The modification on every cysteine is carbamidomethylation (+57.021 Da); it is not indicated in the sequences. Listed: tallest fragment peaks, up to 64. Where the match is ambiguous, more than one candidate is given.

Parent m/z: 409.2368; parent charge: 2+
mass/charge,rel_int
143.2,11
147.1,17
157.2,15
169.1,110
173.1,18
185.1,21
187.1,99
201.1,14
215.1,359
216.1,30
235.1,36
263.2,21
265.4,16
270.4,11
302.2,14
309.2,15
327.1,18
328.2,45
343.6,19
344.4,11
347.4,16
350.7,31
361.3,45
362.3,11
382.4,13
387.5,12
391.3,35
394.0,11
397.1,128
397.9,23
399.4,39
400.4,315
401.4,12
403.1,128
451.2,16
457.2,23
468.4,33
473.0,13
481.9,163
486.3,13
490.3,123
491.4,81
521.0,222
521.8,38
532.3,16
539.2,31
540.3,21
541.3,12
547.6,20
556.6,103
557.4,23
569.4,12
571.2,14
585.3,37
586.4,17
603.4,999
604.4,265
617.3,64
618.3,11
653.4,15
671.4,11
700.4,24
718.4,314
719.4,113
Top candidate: VDLETLK (prob. 98%)
Modified residues: none
Elemental formula: C36H64N8O13
Precursor mass error: -0.3 ppm
Explained intensity: 61%
Cleavages seen: 4 of 6
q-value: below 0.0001
Observed mass: 816.459 Da
Order not fixed by the main ion series: T5-K7
Explained peaks:
187.1	a2
215.1	b2
328.2	b3
361.3	y3
362.3	y3 isotope
400.4	precursor-H2O^2
457.2	b4
490.3	y4
585.3	y5-H2O
586.4	y5-H2O isotope
603.4	y5
604.4	y5 isotope
700.4	y6-H2O
718.4	y6
719.4	y6 isotope

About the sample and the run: Material from Magallana gigas was analysed. Conditions of this sample: material: gill mitochondria; extract: phosphoprotein-enriched mitochondrial proteins. Peptides were produced with trypsin as the protease. Fragments were measured at unit resolution, so match them within 0.5 m/z.